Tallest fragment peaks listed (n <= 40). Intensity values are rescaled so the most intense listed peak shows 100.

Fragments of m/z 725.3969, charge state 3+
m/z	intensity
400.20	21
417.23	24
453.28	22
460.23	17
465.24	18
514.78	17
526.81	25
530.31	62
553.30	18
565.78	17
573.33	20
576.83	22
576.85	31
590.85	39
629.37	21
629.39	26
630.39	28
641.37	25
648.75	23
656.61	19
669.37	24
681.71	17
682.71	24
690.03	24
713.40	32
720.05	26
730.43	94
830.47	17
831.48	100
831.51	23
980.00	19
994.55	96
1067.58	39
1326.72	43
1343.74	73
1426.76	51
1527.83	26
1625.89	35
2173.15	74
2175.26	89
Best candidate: LPVTKDPSTLQYTTVINQR (fairly high, 90%)
Chemical formula: C96H160N26O31; Precursor error: -2.5 ppm; Explained intensity: 53%; Bonds covered: 7 of 18; Termini: one end was not made by the enzyme
Ion assignments:
- y3-NH3, 400.20
- y3, 417.23
- internal YTTV, 465.24
- b10^2, 526.81
- y4, 530.31
- y9-NH3^2, 553.30
- b11^2, 590.85
- y5, 629.39
- y6-NH3, 713.40
- y6, 730.43
- y7, 831.48
- y8, 994.55
- b12-NH3, 1326.72
- b12, 1343.74
- b13-H2O, 1426.76
- b14-H2O, 1527.83

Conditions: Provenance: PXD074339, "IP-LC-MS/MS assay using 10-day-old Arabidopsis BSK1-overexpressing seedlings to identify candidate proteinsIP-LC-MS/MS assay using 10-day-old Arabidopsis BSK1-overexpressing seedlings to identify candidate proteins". The analysed material came from Arabidopsis thaliana. Sample details: material: seedlings; time: 10 days; extract: anti-GFP immunoprecipitation. Proteolysis was carried out with trypsin. Mass spectrometer: timsTOF Pro. Fragmentation method: CID.